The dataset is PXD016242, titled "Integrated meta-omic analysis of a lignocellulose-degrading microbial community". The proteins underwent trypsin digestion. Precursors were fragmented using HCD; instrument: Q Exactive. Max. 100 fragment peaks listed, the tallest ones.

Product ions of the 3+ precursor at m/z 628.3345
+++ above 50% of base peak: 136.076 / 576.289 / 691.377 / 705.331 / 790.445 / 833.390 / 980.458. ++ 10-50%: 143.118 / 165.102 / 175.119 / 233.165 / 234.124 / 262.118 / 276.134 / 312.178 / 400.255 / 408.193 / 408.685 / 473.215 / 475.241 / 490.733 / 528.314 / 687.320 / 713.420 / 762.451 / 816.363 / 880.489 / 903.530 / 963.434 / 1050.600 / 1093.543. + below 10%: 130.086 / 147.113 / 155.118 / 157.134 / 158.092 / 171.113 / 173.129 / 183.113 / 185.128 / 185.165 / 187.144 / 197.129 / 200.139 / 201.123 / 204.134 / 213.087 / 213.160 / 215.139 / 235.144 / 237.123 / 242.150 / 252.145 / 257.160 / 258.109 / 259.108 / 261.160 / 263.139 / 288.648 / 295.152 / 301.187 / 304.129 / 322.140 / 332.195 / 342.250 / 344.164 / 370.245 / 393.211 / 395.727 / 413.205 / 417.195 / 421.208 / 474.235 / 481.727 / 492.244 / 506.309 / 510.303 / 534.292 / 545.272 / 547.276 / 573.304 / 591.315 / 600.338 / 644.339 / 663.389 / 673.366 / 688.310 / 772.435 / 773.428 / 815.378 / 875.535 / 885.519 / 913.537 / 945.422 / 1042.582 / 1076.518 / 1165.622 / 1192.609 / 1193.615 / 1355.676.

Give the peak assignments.
175.119 = y1 | 312.178 = y2 | 475.241 = y3 | 576.289 = y4 | 288.648 = y4²⁺ | 705.331 = y5 | 833.390 = y6 | 417.195 = y6²⁺ | 980.458 = y7 | 490.733 = y7²⁺ | 1093.543 = y8 | 547.276 = y8²⁺ | 1192.609 = y9 | 1355.676 = y10 | 200.139 = b2 | 257.160 = b3 | 370.245 = b4 | 528.314 = b6 | 691.377 = b7 | 790.445 = b8 | 395.727 = b8²⁺ | 903.530 = b9 | 1050.600 = b10 | 158.092 = y1-NH3 | 295.152 = y2-NH3 | 687.320 = y5-H2O | 688.310 = y5-NH3 | 344.164 = y5-H2O²⁺ | 815.378 = y6-H2O | 816.363 = y6-NH3 | 408.193 = y6-H2O²⁺ | 408.685 = y6-NH3²⁺ | 963.434 = y7-NH3 | 481.727 = y7-H2O²⁺ | 1076.518 = y8-NH3 | 183.113 = b2-NH3 | 510.303 = b6-H2O | 673.366 = b7-H2O | 772.435 = b8-H2O | 885.519 = b9-H2O | 342.250 = a4 | 762.451 = a8 | 875.535 = a9 | 143.118 = internal-GI-CO | 171.113 = internal-GI | 185.165 = internal-VI-CO | 213.160 = internal-VI | 233.165 = internal-IF-CO | 235.144 = internal-YV-CO | 242.150 = internal-AGI | 258.109 = internal-QE | 261.160 = internal-IF | 263.139 = internal-YV | 276.134 = internal-FQ | 304.129 = internal-GTY-H2O | 322.140 = internal-GTY | 421.208 = internal-GTYV | 136.076 = imm Y | 1193.615 = y9 M+1

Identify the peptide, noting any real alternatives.
  KAGIGTYVIFQETYHR 99%

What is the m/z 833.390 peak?
m/z 833.390 is identified as y6, representing the last 6 residues (QETYHR), charge 1+.

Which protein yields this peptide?
Biotin and thiamin synthesis associated (Cthe_0654, A3DD60, Acetivibrio thermocellus), residues 179 to 194.

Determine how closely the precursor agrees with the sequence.
The calculated m/z equals 628.3319; accordingly, the error equals +4.2 ppm.